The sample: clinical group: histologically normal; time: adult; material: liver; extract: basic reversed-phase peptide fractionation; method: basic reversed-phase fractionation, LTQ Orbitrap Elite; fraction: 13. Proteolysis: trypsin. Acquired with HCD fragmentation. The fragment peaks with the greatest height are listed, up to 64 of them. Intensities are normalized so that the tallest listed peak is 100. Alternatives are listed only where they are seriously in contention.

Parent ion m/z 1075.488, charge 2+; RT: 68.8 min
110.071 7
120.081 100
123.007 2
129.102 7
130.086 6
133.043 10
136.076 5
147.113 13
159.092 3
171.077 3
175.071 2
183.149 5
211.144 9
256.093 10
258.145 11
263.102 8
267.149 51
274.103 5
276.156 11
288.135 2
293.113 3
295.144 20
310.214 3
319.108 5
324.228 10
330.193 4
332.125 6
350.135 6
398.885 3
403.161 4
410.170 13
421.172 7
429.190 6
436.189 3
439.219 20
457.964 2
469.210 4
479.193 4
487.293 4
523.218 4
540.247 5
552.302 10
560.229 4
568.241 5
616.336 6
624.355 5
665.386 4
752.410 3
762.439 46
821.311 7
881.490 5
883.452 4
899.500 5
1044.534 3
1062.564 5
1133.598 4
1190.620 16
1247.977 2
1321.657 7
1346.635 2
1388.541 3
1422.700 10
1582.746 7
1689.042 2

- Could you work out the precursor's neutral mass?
  Computed: 2148.961 Da. Method: (m/z − 1.00728) × 2.

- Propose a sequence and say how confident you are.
  FFDSAC[+57.0215]TMGAYHPLLYEK, very high, 99%

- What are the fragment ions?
  110.071 is Imm-H | 120.081 is Imm-F | 129.102 is y1-18 | 130.086 is y1-17 | 133.043 is Imm-C(cam) | 136.076 is Imm-Y | 147.113 is y1 | 183.149 is int. PL-28 | 211.144 is int. PL | 256.093 is int. DSA-18 | 258.145 is y2-18 | 263.102 is int. FD | 267.149 is a2 | 274.103 is int. DSA | 276.156 is y2 | 293.113 is int. YE | 295.144 is b2 | 319.108 is int. SAC[+57.0215] | 324.228 is int. PLL | 332.125 is int. FDS-18 | 350.135 is int. FDS | 410.170 is b3 | 421.172 is int. FDSA | 429.190 is int. GAYH | 439.219 is y3 | 479.193 is b4-18 | 487.293 is int. PLLY | 540.247 is a5 | 552.302 is y4 | 568.241 is b5 | 616.336 is int. PLLYE | 665.386 is y5 | 762.439 is y6 | 881.490 is y7-18 | 899.500 is y7 | 1062.564 is y8 | 1133.598 is y9 | 1190.620 is y10 | 1321.657 is y11 | 1388.541 is b12 | 1422.700 is y12 | 1582.746 is y13

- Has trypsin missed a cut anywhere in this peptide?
  No missed sites.

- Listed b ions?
  b2, b3, b5 and b12.

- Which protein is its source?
  Beta-galactoside alpha-2,6-sialyltransferase 1 (ST6GAL1, P15907), residues 359 to 376.

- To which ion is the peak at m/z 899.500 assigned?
  For m/z 899.500, the assignment is y7: the last 7 residues (HPLLYEK), charge 1+.